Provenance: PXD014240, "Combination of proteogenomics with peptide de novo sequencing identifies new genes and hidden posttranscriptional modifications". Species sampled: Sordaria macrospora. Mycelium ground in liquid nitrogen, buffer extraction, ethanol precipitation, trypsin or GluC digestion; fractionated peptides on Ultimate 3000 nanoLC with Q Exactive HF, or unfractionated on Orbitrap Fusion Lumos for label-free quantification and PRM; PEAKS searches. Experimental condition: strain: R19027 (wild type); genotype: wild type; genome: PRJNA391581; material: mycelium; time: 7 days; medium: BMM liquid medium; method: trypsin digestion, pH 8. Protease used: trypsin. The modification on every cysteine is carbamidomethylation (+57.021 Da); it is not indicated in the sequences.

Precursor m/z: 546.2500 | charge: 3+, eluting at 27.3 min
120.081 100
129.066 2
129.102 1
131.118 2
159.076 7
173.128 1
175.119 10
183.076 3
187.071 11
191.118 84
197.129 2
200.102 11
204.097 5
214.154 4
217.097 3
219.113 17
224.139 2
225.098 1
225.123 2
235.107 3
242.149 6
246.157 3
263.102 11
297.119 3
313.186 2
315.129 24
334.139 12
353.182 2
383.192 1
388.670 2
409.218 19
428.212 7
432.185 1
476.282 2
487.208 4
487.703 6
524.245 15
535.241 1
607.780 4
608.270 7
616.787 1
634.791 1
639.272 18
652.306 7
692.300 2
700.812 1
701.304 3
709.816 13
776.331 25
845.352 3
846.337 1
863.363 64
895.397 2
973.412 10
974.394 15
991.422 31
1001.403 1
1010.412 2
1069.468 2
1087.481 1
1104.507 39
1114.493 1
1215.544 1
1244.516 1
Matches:
1. AFDAQLQSHDDYAR (secure)
Modifications: none | Explained intensity: 93% | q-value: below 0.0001 | Protein match: Hsp90 chaperone protein kinase-targeting subunit (SMACR_01906, A0A8S8ZTC9) | Measured neutral mass: 1635.728 Da | Peptide ends: one end was not made by the enzyme | Order taken from the database: A1-F2
Marked peaks: 120.08: imm(F); 159.08: internal DA-CO; 175.12: y(1); 187.07: internal DA; 191.12: a(2); 200.10: internal AQ; 214.15: internal QL-CO; 219.11: b(2); 225.10: internal SH; 235.11: internal YA; 242.15: internal QL; 246.16: y(2); 263.10: internal FD; 313.19: internal AQL; 315.13: internal DAQ; 334.14: b(3); 388.67: y(6) 2+; 409.22: y(3); 428.21: internal DAQL; 432.19: y(7) 2+; 487.21: y(8)-H2O 2+; 487.70: y(8)-NH3 2+; 524.25: y(4); 607.78: y(10)-H2O 2+; 608.27: y(10)-NH3 2+; 616.79: y(10) 2+; 639.27: y(5); 652.31: y(11) 2+; 700.81: y(12)-H2O 2+; 701.30: y(12)-NH3 2+; 709.82: y(12) 2+; 776.33: y(6); 845.35: y(7)-H2O; 846.34: y(7)-NH3; 863.36: y(7); 973.41: y(8)-H2O; 974.39: y(8)-NH3; 991.42: y(8); 1087.48: y(9)-NH3; 1104.51: y(9); 1215.54: y(10)-NH3